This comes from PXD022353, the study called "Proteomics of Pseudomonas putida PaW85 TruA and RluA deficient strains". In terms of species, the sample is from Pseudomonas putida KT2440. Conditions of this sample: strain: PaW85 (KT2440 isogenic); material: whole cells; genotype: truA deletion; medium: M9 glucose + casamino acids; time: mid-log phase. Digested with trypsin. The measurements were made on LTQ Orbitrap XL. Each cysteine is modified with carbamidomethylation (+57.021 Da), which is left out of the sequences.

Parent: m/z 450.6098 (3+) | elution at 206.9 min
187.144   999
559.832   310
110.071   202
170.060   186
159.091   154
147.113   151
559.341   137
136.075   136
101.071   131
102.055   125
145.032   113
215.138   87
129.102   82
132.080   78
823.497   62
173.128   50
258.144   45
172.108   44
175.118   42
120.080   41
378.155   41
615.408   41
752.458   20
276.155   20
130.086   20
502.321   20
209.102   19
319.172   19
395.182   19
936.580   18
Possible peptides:
- TLQALAHLLLEK (0.99)
Modifications: none
Chemical formula: C62H108N16O17
Theoretical neutral mass: 1348.8078 Da
Precursor error: -0.2 ppm
Matched intensity: 73%
Backbone bonds with an ion: 8 of 11
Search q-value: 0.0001
Organism: Pseudomonas putida
Measured neutral mass: 1348.808 Da
Residues whose order the peaks leave open: T1-L2, Q3-A4
Annotation:
187.144   999 <a(2)>
559.832   310 <y(10)-NH3++>
110.071   202 <imm. H>
170.060   186 <none>
159.091   154 <none>
147.113   151 <y(1)>
559.341   137 <y(10)-H2O++>
136.075   136 <none>
101.071   131 <imm. Q>
102.055   125 <imm. E>
145.032   113 <none>
215.138   87 <b(2)>
129.102   82 <y(1)-H2O>
132.080   78 <none>
823.497   62 <y(7)>
173.128   50 <none>
258.144   45 <y(2)-H2O>
172.108   44 <none>
175.118   42 <none>
120.080   41 <none>
378.155   41 <none>
615.408   41 <y(5)>
752.458   20 <y(6)>
276.155   20 <y(2)>
130.086   20 <y(1)-NH3>
502.321   20 <y(4)>
209.102   19 <internal-AH>
319.172   19 <none>
395.182   19 <none>
936.580   18 <y(8)>